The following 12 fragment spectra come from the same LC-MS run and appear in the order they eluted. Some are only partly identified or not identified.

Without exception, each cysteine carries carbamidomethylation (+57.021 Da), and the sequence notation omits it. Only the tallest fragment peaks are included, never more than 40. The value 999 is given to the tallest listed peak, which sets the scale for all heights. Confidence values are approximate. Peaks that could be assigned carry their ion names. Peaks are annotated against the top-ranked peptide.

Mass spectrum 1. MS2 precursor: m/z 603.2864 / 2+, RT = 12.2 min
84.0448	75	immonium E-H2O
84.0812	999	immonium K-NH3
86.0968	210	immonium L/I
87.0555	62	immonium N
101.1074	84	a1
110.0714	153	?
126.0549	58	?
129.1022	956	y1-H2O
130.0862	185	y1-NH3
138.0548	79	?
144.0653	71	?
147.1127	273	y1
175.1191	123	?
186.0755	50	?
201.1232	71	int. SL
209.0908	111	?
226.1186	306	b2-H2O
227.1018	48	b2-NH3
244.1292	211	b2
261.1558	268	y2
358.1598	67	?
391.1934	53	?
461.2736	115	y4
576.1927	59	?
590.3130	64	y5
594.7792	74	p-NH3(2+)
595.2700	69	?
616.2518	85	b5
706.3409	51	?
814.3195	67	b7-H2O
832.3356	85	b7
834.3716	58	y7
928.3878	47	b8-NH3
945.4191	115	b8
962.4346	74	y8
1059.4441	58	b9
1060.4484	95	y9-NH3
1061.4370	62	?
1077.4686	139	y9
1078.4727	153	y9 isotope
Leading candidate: KDQEDESLNK
ID confidence: almost certain

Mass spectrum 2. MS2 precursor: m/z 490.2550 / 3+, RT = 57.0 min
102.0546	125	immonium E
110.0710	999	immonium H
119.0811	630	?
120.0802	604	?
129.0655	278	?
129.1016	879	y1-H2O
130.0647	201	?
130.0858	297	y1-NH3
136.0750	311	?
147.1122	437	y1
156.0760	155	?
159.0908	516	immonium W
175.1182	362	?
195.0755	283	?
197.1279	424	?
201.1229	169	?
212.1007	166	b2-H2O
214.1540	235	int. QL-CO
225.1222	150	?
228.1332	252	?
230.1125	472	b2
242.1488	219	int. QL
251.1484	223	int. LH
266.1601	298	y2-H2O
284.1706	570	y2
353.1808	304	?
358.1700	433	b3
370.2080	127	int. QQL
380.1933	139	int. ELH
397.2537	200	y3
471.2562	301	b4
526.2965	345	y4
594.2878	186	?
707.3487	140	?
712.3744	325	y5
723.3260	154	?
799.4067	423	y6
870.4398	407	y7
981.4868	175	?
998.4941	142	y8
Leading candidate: TQQLQASWELHK
ID confidence: almost certain

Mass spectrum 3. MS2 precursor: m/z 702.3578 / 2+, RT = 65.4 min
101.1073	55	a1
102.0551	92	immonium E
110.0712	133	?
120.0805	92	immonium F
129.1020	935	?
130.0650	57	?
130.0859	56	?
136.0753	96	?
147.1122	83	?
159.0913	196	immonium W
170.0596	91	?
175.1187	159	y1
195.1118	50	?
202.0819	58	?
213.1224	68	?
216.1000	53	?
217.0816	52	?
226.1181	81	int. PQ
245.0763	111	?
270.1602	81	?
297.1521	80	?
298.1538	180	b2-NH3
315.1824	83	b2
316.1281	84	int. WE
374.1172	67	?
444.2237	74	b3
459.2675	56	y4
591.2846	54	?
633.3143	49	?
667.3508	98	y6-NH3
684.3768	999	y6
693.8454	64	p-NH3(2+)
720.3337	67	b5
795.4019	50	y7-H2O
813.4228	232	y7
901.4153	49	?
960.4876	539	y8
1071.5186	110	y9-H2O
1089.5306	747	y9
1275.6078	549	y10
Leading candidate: KWEFEPQGNIR
ID confidence: almost certain

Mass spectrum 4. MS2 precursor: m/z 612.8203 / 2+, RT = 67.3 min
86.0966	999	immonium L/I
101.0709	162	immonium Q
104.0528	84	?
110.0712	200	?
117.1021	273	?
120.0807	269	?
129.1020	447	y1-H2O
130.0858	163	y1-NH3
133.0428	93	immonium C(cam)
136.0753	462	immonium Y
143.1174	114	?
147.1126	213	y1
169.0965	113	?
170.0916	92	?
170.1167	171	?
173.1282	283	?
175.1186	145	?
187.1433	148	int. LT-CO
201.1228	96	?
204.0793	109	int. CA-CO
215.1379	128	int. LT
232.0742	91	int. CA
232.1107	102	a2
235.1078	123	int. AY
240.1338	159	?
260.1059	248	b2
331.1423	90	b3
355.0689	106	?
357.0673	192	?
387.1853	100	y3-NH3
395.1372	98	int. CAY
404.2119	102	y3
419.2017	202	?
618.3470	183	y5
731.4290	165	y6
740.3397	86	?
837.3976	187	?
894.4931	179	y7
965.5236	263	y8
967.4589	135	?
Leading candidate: VCAYLTLQEK
ID confidence: almost certain

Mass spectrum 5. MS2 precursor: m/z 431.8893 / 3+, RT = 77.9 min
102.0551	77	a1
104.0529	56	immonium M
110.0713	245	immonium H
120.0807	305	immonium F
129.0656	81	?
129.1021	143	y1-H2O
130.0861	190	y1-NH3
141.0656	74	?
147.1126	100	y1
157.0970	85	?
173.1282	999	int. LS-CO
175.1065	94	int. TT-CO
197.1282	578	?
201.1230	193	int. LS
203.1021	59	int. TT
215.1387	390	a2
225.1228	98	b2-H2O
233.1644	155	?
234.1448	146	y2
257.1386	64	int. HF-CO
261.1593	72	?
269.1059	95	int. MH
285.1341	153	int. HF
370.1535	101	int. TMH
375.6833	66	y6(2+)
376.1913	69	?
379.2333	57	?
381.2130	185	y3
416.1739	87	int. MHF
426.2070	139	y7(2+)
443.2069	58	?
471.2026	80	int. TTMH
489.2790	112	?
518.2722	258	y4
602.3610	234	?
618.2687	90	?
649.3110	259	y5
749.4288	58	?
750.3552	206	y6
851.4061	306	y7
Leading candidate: ELSLTTMHFSK
ID confidence: almost certain

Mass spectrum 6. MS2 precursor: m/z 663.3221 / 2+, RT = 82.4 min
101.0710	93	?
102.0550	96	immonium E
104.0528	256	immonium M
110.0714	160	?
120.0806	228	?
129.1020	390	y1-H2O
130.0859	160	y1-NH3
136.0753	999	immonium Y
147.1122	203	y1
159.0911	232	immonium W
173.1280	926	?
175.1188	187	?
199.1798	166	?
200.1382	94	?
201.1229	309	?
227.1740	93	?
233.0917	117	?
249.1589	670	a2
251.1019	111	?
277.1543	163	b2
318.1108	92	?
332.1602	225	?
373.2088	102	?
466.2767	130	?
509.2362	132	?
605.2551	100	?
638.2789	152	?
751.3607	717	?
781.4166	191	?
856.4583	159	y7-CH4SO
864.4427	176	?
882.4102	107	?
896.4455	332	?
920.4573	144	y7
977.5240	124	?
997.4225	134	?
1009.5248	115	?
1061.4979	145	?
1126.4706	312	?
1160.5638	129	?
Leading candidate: YIEPM[Oxidation]TELWK
ID confidence: highly likely

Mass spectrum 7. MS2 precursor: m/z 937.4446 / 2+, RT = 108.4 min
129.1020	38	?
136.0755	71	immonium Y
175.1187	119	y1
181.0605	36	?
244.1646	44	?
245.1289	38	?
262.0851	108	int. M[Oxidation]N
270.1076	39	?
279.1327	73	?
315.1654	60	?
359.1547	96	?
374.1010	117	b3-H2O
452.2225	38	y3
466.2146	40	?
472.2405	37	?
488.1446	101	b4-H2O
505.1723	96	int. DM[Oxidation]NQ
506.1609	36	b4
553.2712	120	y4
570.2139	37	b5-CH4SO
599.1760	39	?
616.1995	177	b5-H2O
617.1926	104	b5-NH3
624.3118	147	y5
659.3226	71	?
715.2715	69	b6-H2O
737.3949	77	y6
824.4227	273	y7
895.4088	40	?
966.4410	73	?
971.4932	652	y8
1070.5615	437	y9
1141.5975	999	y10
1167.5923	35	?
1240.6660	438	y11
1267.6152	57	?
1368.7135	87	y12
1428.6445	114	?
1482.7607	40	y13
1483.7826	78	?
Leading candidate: EDM[Oxidation]NQVAVFSLATNYR
ID confidence: almost certain

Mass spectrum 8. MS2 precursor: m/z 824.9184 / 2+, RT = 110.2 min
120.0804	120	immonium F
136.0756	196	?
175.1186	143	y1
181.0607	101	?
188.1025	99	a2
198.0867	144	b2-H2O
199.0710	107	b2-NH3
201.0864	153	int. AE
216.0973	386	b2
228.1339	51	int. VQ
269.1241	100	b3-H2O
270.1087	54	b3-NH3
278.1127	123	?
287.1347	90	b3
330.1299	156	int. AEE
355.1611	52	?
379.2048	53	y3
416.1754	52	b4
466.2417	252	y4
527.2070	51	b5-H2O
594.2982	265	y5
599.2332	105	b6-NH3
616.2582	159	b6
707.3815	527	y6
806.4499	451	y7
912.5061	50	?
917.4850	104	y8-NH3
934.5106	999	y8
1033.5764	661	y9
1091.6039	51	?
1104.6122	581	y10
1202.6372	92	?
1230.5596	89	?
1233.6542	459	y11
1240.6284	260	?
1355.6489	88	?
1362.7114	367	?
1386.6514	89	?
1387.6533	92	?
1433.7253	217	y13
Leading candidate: NTAEEAVQVIQSGFR
ID confidence: almost certain

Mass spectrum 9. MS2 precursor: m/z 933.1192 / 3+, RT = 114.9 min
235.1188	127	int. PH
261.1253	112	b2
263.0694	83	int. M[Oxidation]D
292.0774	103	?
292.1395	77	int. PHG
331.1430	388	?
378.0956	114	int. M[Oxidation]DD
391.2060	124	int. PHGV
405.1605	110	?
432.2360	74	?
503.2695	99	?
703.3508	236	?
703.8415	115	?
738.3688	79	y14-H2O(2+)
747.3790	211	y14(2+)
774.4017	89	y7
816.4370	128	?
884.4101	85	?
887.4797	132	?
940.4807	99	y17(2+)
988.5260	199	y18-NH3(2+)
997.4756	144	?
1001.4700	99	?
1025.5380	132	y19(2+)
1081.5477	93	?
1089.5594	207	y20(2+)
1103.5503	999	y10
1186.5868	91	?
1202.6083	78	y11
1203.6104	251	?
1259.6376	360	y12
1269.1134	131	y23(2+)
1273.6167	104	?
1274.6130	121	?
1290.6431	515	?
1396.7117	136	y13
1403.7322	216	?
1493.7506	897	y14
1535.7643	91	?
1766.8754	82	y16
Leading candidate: IM[Oxidation]DDEQGLLCIPHGVPTMQSIEAAR
ID confidence: highly likely

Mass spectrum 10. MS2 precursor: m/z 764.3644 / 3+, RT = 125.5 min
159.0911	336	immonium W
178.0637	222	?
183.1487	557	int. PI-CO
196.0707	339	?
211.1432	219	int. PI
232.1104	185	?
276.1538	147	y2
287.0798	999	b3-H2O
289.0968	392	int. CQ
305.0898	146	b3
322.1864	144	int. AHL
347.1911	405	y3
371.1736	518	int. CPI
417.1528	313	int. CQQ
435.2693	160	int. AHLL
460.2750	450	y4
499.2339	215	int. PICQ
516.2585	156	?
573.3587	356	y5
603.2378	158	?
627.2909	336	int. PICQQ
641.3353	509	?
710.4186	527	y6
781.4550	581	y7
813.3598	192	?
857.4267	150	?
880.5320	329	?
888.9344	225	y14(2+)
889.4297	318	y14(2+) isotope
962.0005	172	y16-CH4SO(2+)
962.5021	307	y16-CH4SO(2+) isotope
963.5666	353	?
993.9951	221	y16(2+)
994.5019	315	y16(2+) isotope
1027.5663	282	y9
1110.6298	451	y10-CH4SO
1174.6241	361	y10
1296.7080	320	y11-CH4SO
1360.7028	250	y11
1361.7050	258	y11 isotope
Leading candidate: GSCPICQQWFM[Oxidation]VAHLLAEK
ID confidence: almost certain

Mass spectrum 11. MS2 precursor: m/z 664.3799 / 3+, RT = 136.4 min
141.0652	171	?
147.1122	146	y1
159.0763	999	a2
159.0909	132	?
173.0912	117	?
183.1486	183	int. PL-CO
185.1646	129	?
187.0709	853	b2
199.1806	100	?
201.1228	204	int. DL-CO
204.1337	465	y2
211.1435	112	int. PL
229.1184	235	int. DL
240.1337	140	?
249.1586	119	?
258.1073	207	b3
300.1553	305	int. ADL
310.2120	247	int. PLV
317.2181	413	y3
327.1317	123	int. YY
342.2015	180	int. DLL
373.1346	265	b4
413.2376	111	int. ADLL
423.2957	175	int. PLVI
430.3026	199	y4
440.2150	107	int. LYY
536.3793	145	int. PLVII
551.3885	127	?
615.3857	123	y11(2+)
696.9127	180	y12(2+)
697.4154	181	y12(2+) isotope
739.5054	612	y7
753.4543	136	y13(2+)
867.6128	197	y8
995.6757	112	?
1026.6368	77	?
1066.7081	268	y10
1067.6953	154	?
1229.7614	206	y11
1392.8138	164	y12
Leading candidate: DAADLLYYAQKPLVIIGK
ID confidence: almost certain

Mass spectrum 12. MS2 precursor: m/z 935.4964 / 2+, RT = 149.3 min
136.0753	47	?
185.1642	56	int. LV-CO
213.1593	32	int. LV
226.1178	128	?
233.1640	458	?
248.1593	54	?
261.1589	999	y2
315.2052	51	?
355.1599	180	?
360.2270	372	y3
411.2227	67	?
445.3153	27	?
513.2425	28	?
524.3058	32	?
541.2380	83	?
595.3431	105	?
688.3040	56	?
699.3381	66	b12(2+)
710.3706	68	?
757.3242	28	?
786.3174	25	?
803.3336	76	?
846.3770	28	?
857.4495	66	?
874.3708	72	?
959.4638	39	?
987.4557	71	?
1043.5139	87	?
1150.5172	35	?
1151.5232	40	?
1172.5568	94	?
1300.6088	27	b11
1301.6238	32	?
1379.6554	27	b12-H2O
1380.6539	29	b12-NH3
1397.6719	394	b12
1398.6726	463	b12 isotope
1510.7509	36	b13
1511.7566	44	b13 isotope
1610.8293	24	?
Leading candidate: KCDNVQAIEEIPLVNK
ID confidence: more likely than not

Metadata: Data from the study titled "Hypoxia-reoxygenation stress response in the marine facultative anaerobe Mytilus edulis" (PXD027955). Derived from Mytilus edulis. Recorded for this sample: material: digestive gland mitochondria; extract: phosphoprotein enrichment; treatment: hypoxia-reoxygenation (10 min anoxia, 15 min reoxygenation). Enzyme: trypsin. The instrument in this experiment was Q Exactive.